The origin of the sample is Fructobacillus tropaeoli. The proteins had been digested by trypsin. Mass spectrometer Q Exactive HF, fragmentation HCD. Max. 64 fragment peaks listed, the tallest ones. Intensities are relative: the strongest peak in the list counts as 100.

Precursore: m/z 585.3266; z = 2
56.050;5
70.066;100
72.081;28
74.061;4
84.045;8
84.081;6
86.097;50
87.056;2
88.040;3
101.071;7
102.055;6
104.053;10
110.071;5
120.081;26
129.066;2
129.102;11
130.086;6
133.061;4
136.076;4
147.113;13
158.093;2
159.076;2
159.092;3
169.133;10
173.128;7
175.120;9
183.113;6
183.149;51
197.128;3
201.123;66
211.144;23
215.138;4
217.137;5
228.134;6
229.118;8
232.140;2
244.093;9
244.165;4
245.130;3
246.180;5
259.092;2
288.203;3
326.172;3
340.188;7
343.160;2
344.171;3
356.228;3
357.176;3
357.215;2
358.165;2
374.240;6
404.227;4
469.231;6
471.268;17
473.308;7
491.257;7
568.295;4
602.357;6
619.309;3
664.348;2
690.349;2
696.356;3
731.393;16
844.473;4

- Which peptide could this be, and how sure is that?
  DLPLEEVQVK (99%)

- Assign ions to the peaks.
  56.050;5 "?"
70.066;100 "immonium P"
72.081;28 "immonium V"
74.061;4 "?"
84.045;8 "immonium E-H2O"
84.081;6 "immonium K-NH3"
86.097;50 "immonium L/I"
87.056;2 "?"
88.040;3 "a1"
101.071;7 "immonium Q"
102.055;6 "immonium E"
104.053;10 "?"
110.071;5 "?"
120.081;26 "?"
129.066;2 "?"
129.102;11 "y1-H2O"
130.086;6 "y1-NH3"
133.061;4 "?"
136.076;4 "?"
147.113;13 "y1"
158.093;2 "?"
159.076;2 "?"
159.092;3 "?"
169.133;10 "?"
173.128;7 "?"
175.120;9 "?"
183.113;6 "?"
183.149;51 "internal-LP-CO"
197.128;3 "?"
201.123;66 "a2"
211.144;23 "internal-LP"
215.138;4 "?"
217.137;5 "?"
228.134;6 "internal-VQ"
229.118;8 "b2"
232.140;2 "?"
244.093;9 "?"
244.165;4 "?"
245.130;3 "?"
246.180;5 "y2"
259.092;2 "internal-EE"
288.203;3 "?"
326.172;3 "b3"
340.188;7 "internal-PLE"
343.160;2 "?"
344.171;3 "?"
356.228;3 "y3-H2O"
357.176;3 "internal-EVQ"
357.215;2 "y3-NH3"
358.165;2 "?"
374.240;6 "y3"
404.227;4 "?"
469.231;6 "internal-PLEE"
471.268;17 "y8^2"
473.308;7 "y4"
491.257;7 "?"
568.295;4 "b5"
602.357;6 "y5"
619.309;3 "?"
664.348;2 "?"
690.349;2 "?"
696.356;3 "internal-PLEEVQ"
731.393;16 "y6"
844.473;4 "y7"
Apparently also in the isolation window: DQVNESIMFAQSAASR (3+), giving 175.12 y1, 244.09 b2, 343.16 b3, 404.23 y4, 491.26 y5, 690.35 y7